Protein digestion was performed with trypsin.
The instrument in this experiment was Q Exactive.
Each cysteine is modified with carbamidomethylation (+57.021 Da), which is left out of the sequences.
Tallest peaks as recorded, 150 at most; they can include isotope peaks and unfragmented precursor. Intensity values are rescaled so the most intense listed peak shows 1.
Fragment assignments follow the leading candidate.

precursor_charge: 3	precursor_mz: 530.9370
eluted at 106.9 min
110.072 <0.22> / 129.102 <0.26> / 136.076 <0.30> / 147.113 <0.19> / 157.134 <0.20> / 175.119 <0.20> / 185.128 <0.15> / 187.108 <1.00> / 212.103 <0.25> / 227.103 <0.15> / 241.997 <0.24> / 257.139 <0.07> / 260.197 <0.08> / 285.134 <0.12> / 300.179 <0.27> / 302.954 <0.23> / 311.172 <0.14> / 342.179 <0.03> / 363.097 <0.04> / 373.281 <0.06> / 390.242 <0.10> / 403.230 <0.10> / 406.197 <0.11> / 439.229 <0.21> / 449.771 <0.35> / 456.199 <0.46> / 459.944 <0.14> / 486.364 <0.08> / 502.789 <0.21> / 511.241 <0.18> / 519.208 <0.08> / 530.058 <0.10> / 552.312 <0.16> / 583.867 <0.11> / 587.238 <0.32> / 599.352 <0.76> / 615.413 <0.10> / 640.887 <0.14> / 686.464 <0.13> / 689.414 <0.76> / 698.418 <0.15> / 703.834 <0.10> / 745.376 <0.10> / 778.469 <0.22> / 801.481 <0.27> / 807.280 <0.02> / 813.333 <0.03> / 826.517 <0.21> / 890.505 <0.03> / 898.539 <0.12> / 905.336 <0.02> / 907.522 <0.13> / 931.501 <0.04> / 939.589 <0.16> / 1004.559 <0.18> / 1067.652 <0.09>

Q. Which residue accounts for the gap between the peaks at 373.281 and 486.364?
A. Measured gap 113.083 versus residue mass 113.084: a match to leucine or isoleucine (L/I).

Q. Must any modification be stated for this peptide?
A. No, none to report.

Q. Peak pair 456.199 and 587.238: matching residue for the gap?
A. Delta = 131.039; match: methionine (M) (residue mass 131.040).

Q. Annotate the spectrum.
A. 147.113 -> y1 +K; 260.197 -> y2 +I; 373.281 -> y3 +L; 486.364 -> y4 +L; 615.413 -> y5 +E; 778.469 -> y6 +Y; 907.522 -> y7 +E; 1004.559 -> y8 +P; 502.789 -> y8++; 285.134 -> b2 +HF; 456.199 -> b4 +NG; 587.238 -> b5 +M; 813.333 -> b7 +PE; 129.102 -> y1-H2O; 257.139 -> a2; 406.197 -> int(YEL); 519.208 -> int(PEYE); 745.376 -> int(PEYELL); 110.072 -> Imm-H; 136.076 -> Imm-Y

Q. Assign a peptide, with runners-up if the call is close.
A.
  HFNGMPEYELLIK	99%
Probably mixed in: DVPNVQIKVPVIDR, 3+, precursor 531.31. Ions: 175.119 -> y1; 403.230 -> y3; 599.352 -> y5; 698.418 -> y6; 826.517 -> y7; 1067.652 -> y9